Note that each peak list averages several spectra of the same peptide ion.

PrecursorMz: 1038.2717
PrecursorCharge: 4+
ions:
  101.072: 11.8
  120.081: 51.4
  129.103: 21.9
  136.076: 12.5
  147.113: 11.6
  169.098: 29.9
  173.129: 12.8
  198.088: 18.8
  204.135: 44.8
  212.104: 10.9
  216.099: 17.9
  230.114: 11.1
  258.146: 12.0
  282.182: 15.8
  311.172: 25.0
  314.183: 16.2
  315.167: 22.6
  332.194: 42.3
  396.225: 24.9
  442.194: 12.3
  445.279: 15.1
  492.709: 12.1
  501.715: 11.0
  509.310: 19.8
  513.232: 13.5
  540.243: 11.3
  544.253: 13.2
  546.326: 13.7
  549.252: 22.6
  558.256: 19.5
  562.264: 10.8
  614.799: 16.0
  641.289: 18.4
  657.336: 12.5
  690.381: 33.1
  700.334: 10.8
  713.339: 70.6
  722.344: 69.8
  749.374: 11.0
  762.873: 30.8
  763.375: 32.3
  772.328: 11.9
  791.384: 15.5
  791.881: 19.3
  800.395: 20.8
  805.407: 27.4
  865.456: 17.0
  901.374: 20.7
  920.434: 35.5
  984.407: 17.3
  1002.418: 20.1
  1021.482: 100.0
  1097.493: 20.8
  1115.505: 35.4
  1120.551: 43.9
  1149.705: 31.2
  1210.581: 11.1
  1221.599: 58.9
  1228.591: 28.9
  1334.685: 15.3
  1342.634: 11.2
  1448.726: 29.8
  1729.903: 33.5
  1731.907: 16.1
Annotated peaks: 1021.482 (y10) | 1221.599 (y12) | 120.081 (immonium F) | 204.135 (y2) | 1120.551 (y11) | 332.194 (y3) | 920.434 (y9) | 1115.505 (b10) | 1729.903 (y17) | 690.381 (y7) | 169.098 (internal-PA) | 1448.726 (y14) | 1228.591 (b11) | 805.407 (y8) | 396.225 (internal-PAIN) | 315.167 (y3-NH3) | 129.103 (y1-H2O) | 1097.493 (b10-H2O) | 901.374 (b8) | 1002.418 (b9) | 509.310 (internal-PAINL) | 198.088 (internal-NT-H2O) | 641.289 (b6) | 216.099 (internal-NT) | 984.407 (b9-H2O) | 865.456 (y17^2) | 314.183 (y3-H2O) | 282.182 (internal-PAI) | 1334.685 (y13) | 445.279 (y4) | 546.326 (y5) | 513.232 (b5) | 442.194 (b4) | 258.146 (internal-TVG) | 772.328 (b7) | 101.072 (immonium Q) | 147.113 (y1) | 540.243 (internal-PNEAQ) | 1342.634 (b12) | 230.114 (internal-QT) | 1210.581 (b11-H2O) | 212.104 (internal-PN)
Plausible peptides:
1. TPNEAQMETLLNTVGFIGAQTGFPAINLTVTDDGSTIQGK (98%)
Elemental formula: C180H289N47O63S; Theoretical neutral mass: 4149.0576 Da; Bonds covered: 23 of 39

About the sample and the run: The sample comes from Escherichia coli. Dissociation method: HCD.